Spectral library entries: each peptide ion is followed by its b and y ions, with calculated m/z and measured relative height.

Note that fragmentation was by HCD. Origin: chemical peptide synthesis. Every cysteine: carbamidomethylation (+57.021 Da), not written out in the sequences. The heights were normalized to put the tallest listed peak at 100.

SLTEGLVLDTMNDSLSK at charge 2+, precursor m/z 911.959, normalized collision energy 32
147.113 17 y1
201.123 54 b2
234.145 29 y2
302.171 27 b3
347.229 13 y3
431.214 5 b4
434.261 41 y4
488.235 21 b5
549.288 22 y5
601.319 23 b6
663.331 30 y6
668.345 18 y12++
700.388 10 b7
794.371 20 y7
813.472 1 b8
895.419 41 y8
1010.446 60 y9
1123.530 100 y10
1222.598 58 y11
1335.682 10 y12
1392.704 27 y13
1521.746 8 y14
1622.794 4 y15

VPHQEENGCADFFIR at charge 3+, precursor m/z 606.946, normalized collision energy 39
175.119 53 y1
197.128 5 b2
288.203 21 y2
291.674 1 y4++
296.148 3 b5++
334.187 13 b3
360.669 3 b6++
417.691 2 b7++
435.271 45 y3
446.201 10 b8++
462.246 9 b4
493.232 3 y8++
582.340 100 y4
591.289 11 b5
697.367 67 y5
720.331 10 b6
768.404 62 y6
834.374 4 b7
891.396 11 b8
928.435 11 y7
985.456 7 y8
1099.499 2 y9

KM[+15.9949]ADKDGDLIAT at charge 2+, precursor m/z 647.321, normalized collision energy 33
120.066 42 y1
191.103 42 y2
276.138 14 b2
304.187 5 y3
347.175 9 b3
381.676 12 b7++
439.190 65 b8++
462.202 20 b4
474.238 5 y9++
495.732 100 b9++
552.274 35 b10++
587.792 17 b11++
590.297 15 b5
705.324 9 b6
762.345 9 b7
877.372 18 b8
947.468 6 y9
990.456 30 b9
1018.505 5 y10
1103.540 11 b10
1165.541 5 y11